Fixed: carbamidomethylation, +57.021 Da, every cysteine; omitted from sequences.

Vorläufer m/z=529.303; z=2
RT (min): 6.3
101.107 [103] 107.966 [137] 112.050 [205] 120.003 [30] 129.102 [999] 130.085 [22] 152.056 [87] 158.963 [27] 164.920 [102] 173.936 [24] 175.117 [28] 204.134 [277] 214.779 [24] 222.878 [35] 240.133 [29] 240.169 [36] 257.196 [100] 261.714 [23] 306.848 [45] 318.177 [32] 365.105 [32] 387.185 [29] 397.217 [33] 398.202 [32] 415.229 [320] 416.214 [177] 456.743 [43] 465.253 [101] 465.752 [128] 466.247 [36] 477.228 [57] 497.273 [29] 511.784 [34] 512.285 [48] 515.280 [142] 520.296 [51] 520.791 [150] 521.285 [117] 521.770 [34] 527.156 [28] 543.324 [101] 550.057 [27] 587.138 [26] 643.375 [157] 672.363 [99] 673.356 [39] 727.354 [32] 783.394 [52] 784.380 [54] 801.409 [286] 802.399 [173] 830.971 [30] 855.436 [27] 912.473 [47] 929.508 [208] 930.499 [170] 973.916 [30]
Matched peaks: 204.13 = y2+; 318.18 = y3+; 415.23 = y4+; 543.32 = y5+; 672.36 = y6+; 801.41 = y7+; 929.51 = y8+; 465.25 = y8++; 257.20 = b2+; 515.28 = b4+; 643.38 = b5+; 129.10 = y1-H2O+; 130.09 = y1-NH3+; 397.22 = y4-H2O+; 398.20 = y4-NH3+; 783.39 = y7-H2O+; 784.38 = y7-NH3+; 912.47 = y8-NH3+; 456.74 = y8-NH3++; 240.17 = b2-NH3+; 497.27 = b4-H2O+; 101.11 = a1+; 520.30 = precursor-H2O++; 520.79 = precursor-NH3++; 387.19 = int(KEE)
First choice: KKEEKPNGK
Estimated confidence: 0.99
Cleavages seen: 7 of 8 | From protein: Ribosome-binding protein 1 (RRBP1, Q9P2E9) | Location: 74-82 | Protein's organism: Homo sapiens | Residues whose order the peaks leave open: G8-K9

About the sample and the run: The analysed material came from Homo sapiens. Note that fragmentation was by HCD.